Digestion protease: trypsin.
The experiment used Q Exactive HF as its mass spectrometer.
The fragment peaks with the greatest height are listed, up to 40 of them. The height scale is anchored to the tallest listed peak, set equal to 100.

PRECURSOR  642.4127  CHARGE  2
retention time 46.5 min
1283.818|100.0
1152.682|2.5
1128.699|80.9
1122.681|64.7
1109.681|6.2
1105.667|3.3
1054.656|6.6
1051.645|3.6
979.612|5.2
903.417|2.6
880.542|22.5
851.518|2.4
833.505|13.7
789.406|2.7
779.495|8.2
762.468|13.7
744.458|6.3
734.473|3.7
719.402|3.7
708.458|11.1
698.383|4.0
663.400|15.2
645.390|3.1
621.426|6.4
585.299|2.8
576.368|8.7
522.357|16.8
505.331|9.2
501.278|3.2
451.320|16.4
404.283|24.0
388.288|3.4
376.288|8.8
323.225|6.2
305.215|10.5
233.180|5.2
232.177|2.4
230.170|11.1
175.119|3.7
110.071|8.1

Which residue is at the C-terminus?
That is lysine (K).

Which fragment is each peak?
451.320 → y1+
522.357 → y2+
621.426 → y3+
708.458 → y4+
779.495 → y5+
880.542 → y6+
404.283 → b1+
505.331 → b2+
576.368 → b3+
663.400 → b4+
762.468 → b5+
833.505 → b6+
645.390 → b4-H2O+
744.458 → b5-H2O+
376.288 → a1+
734.473 → a5+
1283.818 → p+
305.215 → intact tag

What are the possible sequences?
(+304.21)-VTASVAK(+304.21) [firm]

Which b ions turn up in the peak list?
b1, b2, b3, b4, b5 and b6.

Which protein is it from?
Mitochondrial antiviral-signaling protein (Mavs, Q66HG9), residues 343 to 349.

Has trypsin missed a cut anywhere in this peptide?
None were missed.